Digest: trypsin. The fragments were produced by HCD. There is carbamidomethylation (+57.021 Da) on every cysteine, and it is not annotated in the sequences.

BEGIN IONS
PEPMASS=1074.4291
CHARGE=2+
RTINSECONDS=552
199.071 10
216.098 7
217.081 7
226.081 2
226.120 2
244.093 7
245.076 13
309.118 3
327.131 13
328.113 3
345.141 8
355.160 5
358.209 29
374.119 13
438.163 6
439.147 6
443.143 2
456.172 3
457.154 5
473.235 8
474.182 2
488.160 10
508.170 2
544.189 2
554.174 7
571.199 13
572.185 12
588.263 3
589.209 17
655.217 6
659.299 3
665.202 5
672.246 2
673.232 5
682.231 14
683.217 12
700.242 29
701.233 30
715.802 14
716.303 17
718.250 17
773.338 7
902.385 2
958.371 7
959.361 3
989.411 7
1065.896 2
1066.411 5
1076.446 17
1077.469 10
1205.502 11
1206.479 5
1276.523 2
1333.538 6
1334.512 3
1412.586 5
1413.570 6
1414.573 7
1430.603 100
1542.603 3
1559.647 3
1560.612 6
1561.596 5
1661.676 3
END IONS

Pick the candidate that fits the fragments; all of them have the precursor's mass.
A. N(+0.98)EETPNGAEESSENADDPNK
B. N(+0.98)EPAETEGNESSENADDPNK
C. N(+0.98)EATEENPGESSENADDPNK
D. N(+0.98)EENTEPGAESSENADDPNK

D; N(+0.98)EENTEPGAESSENADDPNK. b and y ion matches: 13 for A, 11 for B, 11 for C and 20 for D.

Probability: 95%
Annotation: 216.098 -> internal NT | 217.081 -> a2 | 226.081 -> internal EN-H2O | 226.120 -> internal PGA | 244.093 -> internal EN | 245.076 -> b2 | 327.131 -> internal DPN | 328.113 -> internal DDP | 345.141 -> internal ENT | 355.160 -> internal EPGA | 358.209 -> y3 | 374.119 -> b3 | 473.235 -> y4 | 474.182 -> internal EENT | 488.160 -> b4 | 571.199 -> b5-H2O | 572.185 -> b5-NH3 | 588.263 -> y5 | 589.209 -> b5 | 659.299 -> y6 | 700.242 -> b6-H2O | 701.233 -> b6-NH3 | 715.802 -> y14^2 | 716.303 -> y14^2 M+1 | 718.250 -> b6 | 773.338 -> y7 | 902.385 -> y8 | 989.411 -> y9 | 1076.446 -> y10 | 1205.502 -> y11 | 1276.523 -> y12 | 1333.538 -> y13 | 1412.586 -> y14-H2O | 1413.570 -> y14-NH3 | 1414.573 -> y14-NH3 M+1 | 1430.603 -> y14 | 1542.603 -> b15-H2O | 1559.647 -> y15 | 1560.612 -> b15